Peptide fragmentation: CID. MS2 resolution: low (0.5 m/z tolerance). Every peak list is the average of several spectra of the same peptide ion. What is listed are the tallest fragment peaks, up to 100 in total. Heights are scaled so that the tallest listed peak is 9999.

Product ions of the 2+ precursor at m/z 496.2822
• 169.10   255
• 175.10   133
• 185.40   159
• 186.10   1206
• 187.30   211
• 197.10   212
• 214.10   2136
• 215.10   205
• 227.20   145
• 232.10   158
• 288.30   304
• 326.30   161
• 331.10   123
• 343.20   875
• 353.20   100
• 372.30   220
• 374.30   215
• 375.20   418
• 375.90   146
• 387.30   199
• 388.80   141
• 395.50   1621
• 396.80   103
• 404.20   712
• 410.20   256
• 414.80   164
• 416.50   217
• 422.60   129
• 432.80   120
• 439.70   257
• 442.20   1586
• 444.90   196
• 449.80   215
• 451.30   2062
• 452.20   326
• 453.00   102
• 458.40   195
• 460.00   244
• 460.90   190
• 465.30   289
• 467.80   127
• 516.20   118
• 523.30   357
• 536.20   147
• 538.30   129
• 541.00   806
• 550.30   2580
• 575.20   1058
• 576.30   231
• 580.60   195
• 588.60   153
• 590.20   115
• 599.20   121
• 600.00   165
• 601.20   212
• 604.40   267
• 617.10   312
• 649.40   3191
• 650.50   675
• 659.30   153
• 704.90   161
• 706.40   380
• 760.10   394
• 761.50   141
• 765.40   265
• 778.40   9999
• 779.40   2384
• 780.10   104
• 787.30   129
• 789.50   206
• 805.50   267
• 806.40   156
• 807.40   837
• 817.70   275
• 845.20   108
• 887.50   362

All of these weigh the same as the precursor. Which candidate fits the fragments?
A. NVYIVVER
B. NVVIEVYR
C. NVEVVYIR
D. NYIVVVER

Final answer: C, NVEVVYIR.

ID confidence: very high, 99%
Explained peaks:
  288.30 y2+
  451.30 y3+
  550.30 y4+
  649.40 y5+
  778.40 y6+
  214.10 b2+
  343.20 b3+
  442.20 b4+
  197.10 b2-NH3+
  523.30 b5-H2O+
  186.10 a2+
  789.50 a7+
  452.20 y3+ isotope
  650.50 y5+ isotope
  779.40 y6+ isotope